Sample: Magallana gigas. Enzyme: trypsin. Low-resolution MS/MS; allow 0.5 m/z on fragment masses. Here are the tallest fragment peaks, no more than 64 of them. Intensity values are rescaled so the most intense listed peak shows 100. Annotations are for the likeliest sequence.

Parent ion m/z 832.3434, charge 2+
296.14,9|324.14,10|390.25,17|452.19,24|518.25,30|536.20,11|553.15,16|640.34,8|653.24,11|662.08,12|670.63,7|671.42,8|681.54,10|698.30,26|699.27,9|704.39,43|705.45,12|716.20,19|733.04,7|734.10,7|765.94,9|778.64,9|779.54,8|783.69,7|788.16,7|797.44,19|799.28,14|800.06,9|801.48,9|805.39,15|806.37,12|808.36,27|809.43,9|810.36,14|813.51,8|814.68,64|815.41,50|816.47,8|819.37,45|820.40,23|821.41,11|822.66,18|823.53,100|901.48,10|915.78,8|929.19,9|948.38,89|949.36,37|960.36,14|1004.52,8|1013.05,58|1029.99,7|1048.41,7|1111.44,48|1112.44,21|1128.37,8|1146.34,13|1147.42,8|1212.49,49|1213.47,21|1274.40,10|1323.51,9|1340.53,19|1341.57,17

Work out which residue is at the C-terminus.
Arginine [R].

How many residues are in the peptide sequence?
It has 12 residues.

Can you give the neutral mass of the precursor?
First m/z − 1.00728, then × 2: 1662.672 Da.

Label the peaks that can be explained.
390.25 [y3], 518.25 [y4], 704.39 [y5], 819.37 [y6], 948.38 [y7], 1111.44 [y8], 1212.49 [y9], 1340.53 [y10], 670.63 [y10²⁺], 324.14 [b2], 452.19 [b3], 553.15 [b4], 716.20 [b5], 960.36 [b7], 1146.34 [b8], 1274.40 [b9], 1323.51 [y10-NH3], 536.20 [b4-NH3], 698.30 [b5-H2O], 1128.37 [b8-H2O], 296.14 [a2], 823.53 [precursor-H2O²⁺], 705.45 [y5+i], 820.40 [y6+i], 949.36 [y7+i], 1112.44 [y8+i], 1147.42 [b8+i], 1213.47 [y9+i], 1341.57 [y10+i]

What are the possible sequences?
C[Carbamidomethyl]YQTYEDWQNTR, probability 99%